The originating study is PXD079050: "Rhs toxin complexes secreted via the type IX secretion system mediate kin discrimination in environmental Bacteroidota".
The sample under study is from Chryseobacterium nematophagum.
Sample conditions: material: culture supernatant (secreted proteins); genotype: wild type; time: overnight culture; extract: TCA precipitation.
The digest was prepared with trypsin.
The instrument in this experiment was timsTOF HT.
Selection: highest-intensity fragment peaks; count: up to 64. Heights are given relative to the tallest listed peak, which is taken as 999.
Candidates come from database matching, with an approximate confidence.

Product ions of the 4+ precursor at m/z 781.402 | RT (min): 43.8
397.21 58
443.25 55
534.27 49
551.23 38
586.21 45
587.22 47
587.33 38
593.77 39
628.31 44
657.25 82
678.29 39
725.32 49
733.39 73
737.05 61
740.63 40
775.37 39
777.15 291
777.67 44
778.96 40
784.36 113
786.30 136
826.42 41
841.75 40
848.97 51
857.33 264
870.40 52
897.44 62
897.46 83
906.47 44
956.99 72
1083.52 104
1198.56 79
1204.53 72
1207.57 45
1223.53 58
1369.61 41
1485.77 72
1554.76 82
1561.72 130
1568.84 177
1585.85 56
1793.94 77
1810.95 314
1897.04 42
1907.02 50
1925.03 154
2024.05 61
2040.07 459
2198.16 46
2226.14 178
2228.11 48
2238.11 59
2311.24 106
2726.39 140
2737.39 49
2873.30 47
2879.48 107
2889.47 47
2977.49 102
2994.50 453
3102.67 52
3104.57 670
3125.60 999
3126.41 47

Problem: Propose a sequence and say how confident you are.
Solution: KDGSLVERPTIGLSDKDIDWLSYHYSK
Conf.: high, 99%

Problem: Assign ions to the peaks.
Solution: y_3+ at 397.21; y_4+ at 534.27; y_6+ at 784.36; y_7+ at 897.46; y_8+ at 1083.52; y_9+ at 1198.56; y_12+ at 1554.76; y_19+ at 2238.11; y_21+++ at 841.75; y_25+ at 2879.48; y_26+ at 2994.50; b_8++ at 443.25; b_15+ at 1568.84; b_16++ at 848.97; b_17++ at 906.47; b_18+ at 1925.03; b_19+ at 2040.07; b_20+ at 2226.14; b_24+ at 2726.39; b_25+ at 2889.47; y_14-NH3++ at 870.40; y_26-NH3+ at 2977.49; b_17-H2O+ at 1793.94; b_18-H2O+ at 1907.02; a_18+ at 1897.04; a_20+ at 2198.16; parent-NH3++++ at 777.15

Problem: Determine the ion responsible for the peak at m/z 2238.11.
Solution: That's y_19+ at m/z 2238.11, in other words the last 19 residues (PTIGLSDKDIDWLSYHYSK), charge 1+.

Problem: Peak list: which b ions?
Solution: b8, b15, b16, b17, b18, b19, b20, b24 and b25.

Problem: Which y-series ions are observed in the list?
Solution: y3, y4, y6, y7, y8, y9, y12, y19, y21, y25 and y26.

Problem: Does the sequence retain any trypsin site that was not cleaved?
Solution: 2 found, after K1 and K16.